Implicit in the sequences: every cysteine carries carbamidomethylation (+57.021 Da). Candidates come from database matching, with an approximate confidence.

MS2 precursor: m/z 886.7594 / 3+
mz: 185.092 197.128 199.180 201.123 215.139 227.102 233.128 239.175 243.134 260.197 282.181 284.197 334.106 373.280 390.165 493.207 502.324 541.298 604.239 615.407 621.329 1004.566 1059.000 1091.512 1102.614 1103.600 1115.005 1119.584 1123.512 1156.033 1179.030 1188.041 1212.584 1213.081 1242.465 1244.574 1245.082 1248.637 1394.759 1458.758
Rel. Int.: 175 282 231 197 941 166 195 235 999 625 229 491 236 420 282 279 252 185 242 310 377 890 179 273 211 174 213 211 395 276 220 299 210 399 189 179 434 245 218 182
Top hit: GILEEN[Ammonia-loss]FFDM[Oxidation]SKEDPYELELLK
Conf.: moderate, 70%
Also possible: another sequence or form, very low, 30%
Neutral mass: 2657.256 Da
Labelled peaks: 1004.566 y8; 260.197 y2; 284.197 b3; 1245.082 y20^2 13C; 373.280 y3; 1213.081 y20-64^2 13C; 1123.512 y18^2; 615.407 y5; 1188.041 y19^2; 390.165 int PYE; 1156.033 y19-64^2; 1091.512 y18-64^2; 502.324 y4; 1248.637 y10; 1179.030 y19-18^2; 1115.005 y18-17^2; 1119.584 y9; 1212.584 y20-64^2; 1059.000 y17^2; 1244.574 y20^2

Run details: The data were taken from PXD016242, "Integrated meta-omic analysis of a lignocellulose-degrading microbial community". Protease used: trypsin. Measured on Q Exactive (HCD).